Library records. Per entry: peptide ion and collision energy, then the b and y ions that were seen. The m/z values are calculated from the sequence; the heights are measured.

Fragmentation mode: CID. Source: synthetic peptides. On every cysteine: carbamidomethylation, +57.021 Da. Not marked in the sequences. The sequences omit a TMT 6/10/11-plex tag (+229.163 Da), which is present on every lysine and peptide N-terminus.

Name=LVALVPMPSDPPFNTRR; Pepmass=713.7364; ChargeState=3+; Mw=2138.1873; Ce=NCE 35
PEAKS
343.254 = 10 b(1)
347.193 = 20 y(5)²⁺
395.720 = 80 y(6)²⁺
442.323 = 10 b(2)
444.246 = 1000 y(7)²⁺
513.360 = 30 b(3)
545.275 = 30 y(9)²⁺
546.311 = 20 y(4)
626.444 = 70 b(4)
725.512 = 170 b(5)
790.432 = 10 y(6)
849.443 = 10 y(15)²⁺
887.485 = 30 y(7)
898.977 = 30 y(16)²⁺
953.606 = 30 b(7)
983.045 = 10 b(16)²⁺
1252.717 = 290 b(10)

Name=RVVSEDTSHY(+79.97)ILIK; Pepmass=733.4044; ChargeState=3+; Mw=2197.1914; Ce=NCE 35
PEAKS
301.726 = 30 y(3)²⁺
336.224 = 30 b(4)²⁺
358.268 = 20 y(4)²⁺
376.276 = 510 y(1)
386.271 = 60 b(1)
400.745 = 60 b(5)²⁺
458.258 = 240 b(6)²⁺
479.782 = 10 y(5)²⁺
485.340 = 40 b(2)
489.360 = 400 y(2)
508.782 = 30 b(7)²⁺
548.312 = 80 y(6)²⁺
552.298 = 80 b(8)²⁺
584.408 = 90 b(3)
591.828 = 50 y(7)²⁺
602.444 = 510 y(3)
620.828 = 230 b(9)²⁺
642.352 = 170 y(8)²⁺
671.440 = 130 b(4)
699.865 = 140 y(9)²⁺
715.528 = 1000 y(4)
742.343 = 250 b(10)²⁺
764.387 = 20 y(10)²⁺
798.885 = 450 b(11)²⁺
800.483 = 160 b(5)
807.903 = 70 y(11)²⁺
855.427 = 370 b(12)²⁺
857.437 = 50 y(12)²⁺
906.971 = 20 y(13)²⁺
911.969 = 140 b(13)²⁺
915.510 = 170 b(6)
958.558 = 150 y(5)
1016.557 = 40 b(7)
1095.616 = 30 y(6)
1103.589 = 60 b(8)
1182.649 = 20 y(7)
1240.648 = 10 b(9)
1283.696 = 40 y(8)

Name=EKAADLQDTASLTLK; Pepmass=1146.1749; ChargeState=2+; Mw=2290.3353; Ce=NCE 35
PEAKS
376.276 = 130 y(1)
489.360 = 90 y(2)
590.407 = 150 y(3)
665.374 = 70 b(8)²⁺
703.492 = 70 y(4)
715.898 = 40 b(9)²⁺
716.471 = 130 b(2)
717.406 = 20 y(11)²⁺
751.417 = 40 b(10)²⁺
787.508 = 110 b(3)
788.443 = 20 y(13)²⁺
790.524 = 120 y(5)
794.933 = 30 b(11)²⁺
851.475 = 20 b(12)²⁺
858.545 = 120 b(4)
861.561 = 60 y(6)
901.999 = 30 b(13)²⁺
958.541 = 20 b(14)²⁺
962.608 = 610 y(7)
967.072 = 170 y(14)²⁺
973.572 = 1000 b(5)
1077.635 = 100 y(8)
1086.656 = 90 b(6)
1205.694 = 70 y(9)
1214.714 = 90 b(7)
1318.778 = 770 y(10)
1329.741 = 730 b(8)
1430.789 = 60 b(9)
1433.805 = 140 y(11)
1501.826 = 90 b(10)
1504.842 = 110 y(12)
1575.879 = 100 y(13)
1588.858 = 80 b(11)
1701.942 = 100 b(12)
1802.990 = 70 b(13)
1916.074 = 100 b(14)
1933.137 = 50 y(14)

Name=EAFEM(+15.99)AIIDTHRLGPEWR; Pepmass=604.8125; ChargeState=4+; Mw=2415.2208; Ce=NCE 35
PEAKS
359.213 = 10 b(1)
361.198 = 70 y(2)
384.540 = 20 y(9)³⁺
430.250 = 80 b(2)
457.254 = 30 y(7)²⁺
460.577 = 80 y(11)³⁺
490.241 = 20 y(3)
498.272 = 110 y(12)³⁺
521.951 = 50 y(13)³⁺
525.783 = 50 y(8)²⁺
553.950 = 40 b(12)³⁺
570.963 = 150 y(14)³⁺
576.307 = 160 y(9)²⁺
577.318 = 280 b(3)
587.294 = 60 y(4)
591.645 = 100 b(13)³⁺
610.652 = 10 b(14)³⁺
633.821 = 230 y(10)²⁺
643.003 = 10 b(15)³⁺
644.315 = 30 y(5)
663.000 = 30 y(16)³⁺
686.017 = 160 b(16)³⁺
690.363 = 1000 y(11)²⁺
706.361 = 130 b(4)
746.905 = 180 y(12)²⁺
748.044 = 190 b(17)³⁺
752.371 = 40 b(11)²⁺
757.399 = 20 y(6)
782.423 = 200 y(13)²⁺
830.422 = 10 b(12)²⁺
853.396 = 50 b(5)
855.941 = 40 y(14)²⁺
924.433 = 150 b(6)
1037.517 = 30 b(7)

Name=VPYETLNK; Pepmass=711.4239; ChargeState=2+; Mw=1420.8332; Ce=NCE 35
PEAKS
329.239 = 370 b(1)
376.276 = 40 y(1)
490.319 = 80 y(2)
547.308 = 70 y(7)²⁺
589.355 = 20 b(3)
603.403 = 40 y(3)
704.450 = 70 y(4)
718.397 = 30 b(4)
819.445 = 20 b(5)
833.493 = 50 y(5)
932.529 = 20 b(6)
996.556 = 20 y(6)
1046.572 = 20 b(7)
1093.609 = 1000 y(7)

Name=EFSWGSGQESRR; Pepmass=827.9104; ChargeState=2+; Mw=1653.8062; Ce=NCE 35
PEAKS
331.220 = 85 y(2)
359.213 = 183 b(1)
366.691 = 42 y(6)²⁺
418.252 = 183 y(3)
506.281 = 127 b(2)
531.757 = 14 y(9)²⁺
547.295 = 28 y(4)
575.273 = 28 y(10)²⁺
593.313 = 113 b(3)
648.808 = 901 y(11)²⁺
675.353 = 28 y(5)
732.375 = 85 y(6)
740.855 = 465 b(11)²⁺
779.393 = 155 b(4)
836.414 = 42 b(5)
876.428 = 42 y(8)
923.446 = 85 b(6)
980.468 = 42 b(7)
1062.508 = 70 y(9)
1108.526 = 70 b(8)
1149.540 = 42 y(10)
1237.569 = 408 b(9)
1296.608 = 113 y(11)
1324.601 = 56 b(10)
1480.702 = 1000 b(11)